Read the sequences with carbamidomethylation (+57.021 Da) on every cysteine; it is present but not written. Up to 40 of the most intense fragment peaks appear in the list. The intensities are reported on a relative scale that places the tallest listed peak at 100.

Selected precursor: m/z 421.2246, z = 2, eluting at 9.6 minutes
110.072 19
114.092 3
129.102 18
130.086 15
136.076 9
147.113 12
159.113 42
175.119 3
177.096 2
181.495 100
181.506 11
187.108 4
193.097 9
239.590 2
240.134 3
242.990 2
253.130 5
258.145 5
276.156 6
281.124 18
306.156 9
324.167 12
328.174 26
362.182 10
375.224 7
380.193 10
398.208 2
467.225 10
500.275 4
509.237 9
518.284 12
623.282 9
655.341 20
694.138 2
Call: SVHE(me)VEK
ID confidence: 0.90
Could also be: none close
Modifications: methylation on E4
Calculated mass: 840.4341 Da
Mass error: +0.6 ppm
Bond coverage: 5 of 6
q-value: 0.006
Observed mass: 840.435 Da
Order not fixed by the main ion series: S1-V2
Fragment annotation: [(147.113, "y(1)"), (276.156, "y(2)"), (375.224, "y(3)"), (518.284, "y(4)"), (655.341, "y(5)"), (328.174, "y(5)^2"), (187.108, "b(2)"), (324.167, "b(3)"), (467.225, "b(4)"), (129.102, "y(1)-H2O"), (130.086, "y(1)-NH3"), (258.145, "y(2)-H2O"), (500.275, "y(4)-H2O"), (306.156, "b(3)-H2O"), (159.113, "a(2)"), (253.130, "int(HE(me)-CO)"), (281.124, "int(HE(me))"), (362.182, "int(VHE(me)-H2O)"), (380.193, "int(VHE(me))"), (509.237, "int(HE(me)VE)"), (110.072, "immonium H")]

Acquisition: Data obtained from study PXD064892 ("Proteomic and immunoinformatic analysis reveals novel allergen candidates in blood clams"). Proteolysis: trypsin. Run on Orbitrap Exploris 240.